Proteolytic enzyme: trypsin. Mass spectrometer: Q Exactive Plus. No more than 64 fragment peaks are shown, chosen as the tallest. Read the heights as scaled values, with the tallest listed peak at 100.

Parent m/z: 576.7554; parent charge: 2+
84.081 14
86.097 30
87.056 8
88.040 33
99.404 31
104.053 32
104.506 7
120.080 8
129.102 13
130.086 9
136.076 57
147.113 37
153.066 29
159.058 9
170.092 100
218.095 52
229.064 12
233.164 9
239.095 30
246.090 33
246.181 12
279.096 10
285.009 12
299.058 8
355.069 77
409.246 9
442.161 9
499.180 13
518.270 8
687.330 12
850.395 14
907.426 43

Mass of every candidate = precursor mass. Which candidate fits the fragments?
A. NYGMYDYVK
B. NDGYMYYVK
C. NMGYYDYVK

C, peptide NMGYYDYVK. Matched b and y ions by option: 4 for A, 3 for B and 7 for C.

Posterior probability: 0.99
Explained peaks:
- 84.081: imm. K-NH3
- 87.056: a1+
- 88.040: imm. D
- 104.053: imm. M
- 129.102: y1-H2O+
- 130.086: y1-NH3+
- 136.076: imm. Y
- 147.113: y1+
- 218.095: a2+
- 229.064: b2-NH3+
- 246.090: b2+
- 246.181: y2+
- 279.096: int YD
- 409.246: y3+
- 442.161: int YYD
- 499.180: int GYYD
- 687.330: y5+
- 850.395: y6+
- 907.426: y7+